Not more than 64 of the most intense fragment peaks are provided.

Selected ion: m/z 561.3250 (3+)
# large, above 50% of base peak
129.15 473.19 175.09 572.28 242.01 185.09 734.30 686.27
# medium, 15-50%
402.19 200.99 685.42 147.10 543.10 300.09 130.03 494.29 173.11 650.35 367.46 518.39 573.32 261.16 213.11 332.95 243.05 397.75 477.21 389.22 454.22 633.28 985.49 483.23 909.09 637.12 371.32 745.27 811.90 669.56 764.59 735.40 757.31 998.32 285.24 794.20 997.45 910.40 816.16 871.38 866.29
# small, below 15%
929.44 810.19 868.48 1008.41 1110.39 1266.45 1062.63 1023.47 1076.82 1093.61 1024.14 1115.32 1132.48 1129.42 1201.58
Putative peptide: LQLKDVNGELVAVQR 99%
Elemental formula: C73H128N22O23
Precursor error: +0.5 ppm
Bond coverage: 10 of 14
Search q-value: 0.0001
Neutral mass: 1680.953 Da
Order not fixed by the main ion series: L1-K4, V13-Q14
What each peak is: y1 (175.09), b2 or b4++ (242.01), b5++ (300.09), y3 (402.19), y4 (473.19), b4 (483.23), y10++ (543.10), y5 (572.28), y5 isotope (573.32), y6 (685.42), b8 (868.48), y8 (871.38), y9 (985.49), b9 (997.45)

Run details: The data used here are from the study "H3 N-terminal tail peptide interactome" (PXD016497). The sample was taken from Xenopus laevis. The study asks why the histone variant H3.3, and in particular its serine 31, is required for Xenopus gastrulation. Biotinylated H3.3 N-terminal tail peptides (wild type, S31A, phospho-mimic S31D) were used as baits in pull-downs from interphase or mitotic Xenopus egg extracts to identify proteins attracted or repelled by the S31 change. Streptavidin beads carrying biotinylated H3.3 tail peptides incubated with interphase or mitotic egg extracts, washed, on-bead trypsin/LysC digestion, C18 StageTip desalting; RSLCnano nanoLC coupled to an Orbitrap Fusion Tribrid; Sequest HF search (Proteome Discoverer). The sample: material: egg extract; extract: biotinylated H3.3 N-terminal tail peptide pull-down, streptavidin beads. Protease for the digest: trypsin. Precursor fragmentation: HCD. Fragment tolerance: 0.5 m/z.